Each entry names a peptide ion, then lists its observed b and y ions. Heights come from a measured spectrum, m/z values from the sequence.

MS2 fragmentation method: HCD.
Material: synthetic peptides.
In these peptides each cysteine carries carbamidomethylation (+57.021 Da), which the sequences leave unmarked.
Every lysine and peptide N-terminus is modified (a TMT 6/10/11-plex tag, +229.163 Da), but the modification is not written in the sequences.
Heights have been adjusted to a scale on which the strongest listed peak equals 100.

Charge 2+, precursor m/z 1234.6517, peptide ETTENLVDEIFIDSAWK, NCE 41
359.213, 67% <b1>
376.276, 75% <y1>
460.260, 35% <b2>
561.308, 28% <b3>
562.355, 62% <y2>
633.392, 19% <y3>
690.351, 64% <b4>
720.424, 45% <y4>
776.416, 22% <y11++>
804.394, 100% <b5>
835.451, 19% <y5>
917.478, 42% <b6>
948.535, 11% <y6>
1016.546, 10% <b7>
1095.604, 12% <y7>
1131.573, 32% <b8>
1260.616, 15% <b9>
1337.730, 8% <y9>

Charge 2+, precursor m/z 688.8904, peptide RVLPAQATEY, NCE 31
182.081, 23% <y1>
311.124, 7% <y2>
383.760, 15% <b5++>
386.271, 13% <b1>
412.171, 7% <y3>
447.790, 100% <b6++>
483.308, 69% <b7++>
485.340, 7% <b2>
533.832, 85% <b8++>
598.353, 93% <b9++>
695.477, 4% <b4>
766.514, 22% <b5>
779.357, 11% <y7>
894.572, 48% <b6>
965.609, 41% <b7>
1066.657, 23% <b8>
1195.700, 15% <b9>

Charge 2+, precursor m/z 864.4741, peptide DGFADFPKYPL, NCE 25
229.155, 4% <y2>
345.197, 9% <b1>
392.218, 1% <y3>
402.219, 2% <b2>
549.287, 5% <b3>
620.324, 4% <b4>
668.869, 24% <b8++>
735.351, 49% <b5>
749.476, 1% <y4>
750.400, 100% <b9++>
798.927, 7% <b10++>
846.529, 18% <y5>
882.419, 14% <b6>
993.597, 34% <y6>
1108.624, 4% <y7>
1179.661, 4% <y8>
1383.751, 5% <y10>
1499.793, 2% <b9>

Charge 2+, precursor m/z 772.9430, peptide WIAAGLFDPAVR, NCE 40
175.119, 16% <y1>
274.187, 2% <y2>
416.250, 25% <b1>
442.277, 100% <y4>
529.334, 13% <b2>
600.371, 11% <b3>
671.408, 5% <b4>
728.429, 9% <b5>
841.513, 4% <b6>
945.515, 1% <y9>
988.582, 1% <b7>
1016.552, 2% <y10>
1103.609, 5% <b8>
1129.636, 1% <y11>

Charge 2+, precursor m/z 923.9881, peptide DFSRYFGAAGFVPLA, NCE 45
203.139, 72% <y2>
300.192, 63% <y3>
345.197, 100% <b1>
492.266, 43% <b2>
551.780, 29% <b7++>
579.298, 38% <b3>
587.298, 45% <b8++>
622.817, 45% <b9++>
651.327, 86% <b10++>
724.862, 11% <b11++>
735.399, 16% <b4>
1102.552, 9% <b7>
1173.589, 9% <b8>
1301.648, 25% <b10>
1448.716, 5% <b11>

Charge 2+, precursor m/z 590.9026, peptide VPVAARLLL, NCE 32
245.186, 3% <y2>
329.239, 100% <b1>
412.271, 15% <b6++>
426.787, 3% <y8++>
468.813, 4% <b7++>
525.360, 16% <b3>
585.408, 1% <y5>
596.397, 5% <b4>
656.445, 3% <y6>
667.434, 2% <b5>
755.514, 2% <y7>
852.567, 94% <y8>

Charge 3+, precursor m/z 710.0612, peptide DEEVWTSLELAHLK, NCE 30
313.713, 87% <y3++>
349.232, 24% <y4++>
376.276, 85% <y1>
405.774, 28% <y5++>
470.295, 12% <y6++>
474.240, 6% <b2>
489.360, 95% <y2>
526.837, 6% <y7++>
570.353, 10% <y8++>
603.282, 12% <b3>
620.877, 6% <y9++>
626.419, 100% <y3>
697.456, 64% <y4>
702.351, 48% <b4>
810.540, 23% <y5>
820.412, 37% <b12++>
876.954, 25% <b13++>
888.430, 23% <b5>
939.582, 17% <y6>
989.478, 20% <b6>
1076.510, 27% <b7>
1318.636, 23% <b9>
1431.720, 9% <b10>
1502.758, 21% <b11>